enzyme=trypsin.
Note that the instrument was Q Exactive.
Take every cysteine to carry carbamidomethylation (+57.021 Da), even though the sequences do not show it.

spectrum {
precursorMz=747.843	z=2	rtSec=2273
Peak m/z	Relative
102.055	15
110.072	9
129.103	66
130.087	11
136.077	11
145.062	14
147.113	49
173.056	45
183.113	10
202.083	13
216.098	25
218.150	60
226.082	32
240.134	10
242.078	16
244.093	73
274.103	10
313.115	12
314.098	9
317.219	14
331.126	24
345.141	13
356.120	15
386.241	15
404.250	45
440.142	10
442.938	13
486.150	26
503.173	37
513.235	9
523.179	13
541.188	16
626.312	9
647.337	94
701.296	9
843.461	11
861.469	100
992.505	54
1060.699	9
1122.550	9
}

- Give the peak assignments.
  y1 = 147.11, y2 = 218.15, y3 = 317.22, y4 = 404.25, y7 = 647.34, y9 = 861.47, y10 = 992.51, b2 = 173.06, b5 = 503.17, y1-H2O = 129.10, y1-NH3 = 130.09, y4-H2O = 386.24, y9-H2O = 843.46, b3-H2O = 242.08, b4-H2O = 356.12, b5-NH3 = 486.15, a2 = 145.06, int. SN = 202.08, int. TGG = 216.10, int. NE-H2O = 226.08, int. NE = 244.09, int. GES = 274.10, int. SNE-H2O = 313.12, int. SNE = 331.13, int. TGGE = 345.14, imm E = 102.06

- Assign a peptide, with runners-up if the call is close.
  DGSNEMLTGGESVAK [confident, 99%]